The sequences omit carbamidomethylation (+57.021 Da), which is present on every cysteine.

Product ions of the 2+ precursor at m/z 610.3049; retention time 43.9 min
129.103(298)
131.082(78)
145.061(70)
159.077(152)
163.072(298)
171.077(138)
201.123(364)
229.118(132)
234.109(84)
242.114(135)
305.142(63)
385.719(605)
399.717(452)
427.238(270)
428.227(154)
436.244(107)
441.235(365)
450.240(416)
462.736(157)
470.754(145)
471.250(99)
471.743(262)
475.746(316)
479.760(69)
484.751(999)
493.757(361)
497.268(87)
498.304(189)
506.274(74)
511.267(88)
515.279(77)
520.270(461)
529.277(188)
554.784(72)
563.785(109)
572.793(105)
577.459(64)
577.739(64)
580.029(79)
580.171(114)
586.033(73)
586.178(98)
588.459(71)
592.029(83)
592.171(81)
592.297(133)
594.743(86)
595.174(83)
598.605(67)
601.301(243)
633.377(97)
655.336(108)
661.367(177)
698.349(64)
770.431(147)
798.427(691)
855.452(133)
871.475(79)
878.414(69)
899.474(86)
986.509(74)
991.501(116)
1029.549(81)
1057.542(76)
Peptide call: DLLRYHTSASG
Assignment confidence: 0.99
Mods: none | Chemical formula: C52H82N16O18 | Theoretical neutral mass: 1218.5993 Da | Precursor mass error: -3.3 ppm | Matched intensity: 59% | Bonds covered: 9 of 10 | Protein: Heat shock protein 83 (LOC113496266, A0A7E5VSK5) | Position in protein: 452-462 | Measured neutral mass: 1218.595 Da | Order not shown by the fragments: D1-L2
What each peak is:
163.07,y2
234.11,y3
878.41,y8
991.50,y9
229.12,b2
498.30,b4
661.37,b5
798.43,b6
399.72,b6^2+
899.47,b7
450.24,b7^2+
986.51,b8
493.76,b8^2+
1057.54,b9
529.28,b9^2+
572.79,b10^2+
145.06,y2-H2O
441.24,b7-H2O^2+
484.75,b8-H2O^2+
520.27,b9-H2O^2+
563.79,b10-H2O^2+
201.12,a2
633.38,a5
770.43,a6
871.48,a7
1029.55,a9
601.30,precursor-H2O^2+
131.08,int(SA-CO)
159.08,int(SA)

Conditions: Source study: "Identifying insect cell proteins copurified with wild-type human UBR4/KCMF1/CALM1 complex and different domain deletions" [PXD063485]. The sample is from Trichoplusia ni. Recorded for this sample: strain: High Five cells; material: purified recombinant human UBR4/KCMF1/CALM1 complex with copurified insect proteins; extract: HisTrap affinity and size-exclusion purification. The protease used was Asp-N. For these measurements the instrument was Orbitrap Exploris 480 and fragmentation was done by HCD.